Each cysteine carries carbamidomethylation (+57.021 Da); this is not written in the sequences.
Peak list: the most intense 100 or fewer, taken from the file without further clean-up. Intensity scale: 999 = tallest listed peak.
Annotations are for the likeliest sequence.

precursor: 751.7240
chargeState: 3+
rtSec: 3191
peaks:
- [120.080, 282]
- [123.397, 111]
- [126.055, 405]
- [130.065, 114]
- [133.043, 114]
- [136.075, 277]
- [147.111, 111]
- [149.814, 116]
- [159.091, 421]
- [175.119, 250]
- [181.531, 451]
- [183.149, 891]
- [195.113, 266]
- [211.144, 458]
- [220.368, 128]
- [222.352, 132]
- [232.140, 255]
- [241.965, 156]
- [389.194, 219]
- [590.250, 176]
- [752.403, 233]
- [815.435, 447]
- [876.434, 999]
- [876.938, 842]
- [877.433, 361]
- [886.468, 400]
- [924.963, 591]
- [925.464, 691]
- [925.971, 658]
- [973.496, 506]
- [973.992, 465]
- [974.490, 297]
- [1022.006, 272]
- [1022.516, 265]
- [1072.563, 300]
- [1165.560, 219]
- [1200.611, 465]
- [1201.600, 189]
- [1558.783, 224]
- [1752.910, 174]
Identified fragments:
mz,ion
175.119,y(1) +R
815.435,y(7)
886.468,y(8) +A
1072.563,y(9) +W
1200.611,y(11) +GA
876.434,y(16)++
924.963,y(17)++ +P
973.496,y(18)++ +P
1022.006,y(19)++ +P
211.144,b(2) +LP
183.149,a(2)
195.113,int. PP
389.194,int. PPGH
136.075,immonium Y
159.091,immonium W
876.938,y(16)++ isotope
877.433,y(16)++ 2nd isotope
925.464,y(17)++ isotope
925.971,y(17)++ 2nd isotope
973.992,y(18)++ isotope
974.490,y(18)++ 2nd isotope
1022.516,y(19)++ isotope
Match: LPPPPPPGHYGAWAAQELQAR (very likely, 90%)
Molecular formula: C105H153N29O27; Calculated mass: 2252.1491 Da; Intensity explained: 74%; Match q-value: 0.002; From protein: Splicing factor 3B subunit 2 (Sf3b2, Q3UJB0); Protein positions: 15-35; Species: Mus musculus

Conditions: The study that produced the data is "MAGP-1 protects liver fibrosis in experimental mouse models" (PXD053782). Taxon: Mus musculus. Experimental condition: material: liver extracellular matrix scaffold; genotype: wild type (Mfap2+/+ littermate); treatment: carbon tetrachloride (CCl4) injection; time: 8 weeks of CCl4; extract: decellularized insoluble matrix, in-solution digest. Peptides were generated by digestion with trypsin. Precursors were fragmented using HCD; instrument: LTQ Orbitrap Elite.